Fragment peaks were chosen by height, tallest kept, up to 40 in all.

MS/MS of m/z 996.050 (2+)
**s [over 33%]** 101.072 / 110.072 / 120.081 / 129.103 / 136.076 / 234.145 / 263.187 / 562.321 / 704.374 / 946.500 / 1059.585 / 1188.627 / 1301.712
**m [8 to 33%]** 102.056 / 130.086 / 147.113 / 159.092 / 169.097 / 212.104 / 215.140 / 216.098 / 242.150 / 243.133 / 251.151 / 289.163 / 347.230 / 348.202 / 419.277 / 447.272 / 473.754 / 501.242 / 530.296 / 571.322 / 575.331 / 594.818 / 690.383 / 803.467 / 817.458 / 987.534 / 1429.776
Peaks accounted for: 101.072 -> immonium Q | 102.056 -> a1 | 129.103 -> y1-H2O | 130.086 -> y1-NH3 | 136.076 -> immonium Y | 147.113 -> y1 | 215.140 -> a2 | 234.145 -> y2 | 243.133 -> b2 | 575.331 -> y5 | 704.374 -> y6 | 817.458 -> y7
Interpretation: ELELVYARAQLELEVSK via the M+1 peak
Confidence: 25%
Neutral mass: 1990.085 Da (M+1 peak)

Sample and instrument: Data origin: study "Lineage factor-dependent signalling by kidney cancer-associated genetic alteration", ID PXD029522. Taxon: Homo sapiens. Conditions of this sample: material: cells; health: clear cell renal cell carcinoma; treatment: anti-HIF2A pull-down. Cleaved with trypsin. The peptide ions were fragmented by HCD; the mass spectrometer was Q Exactive.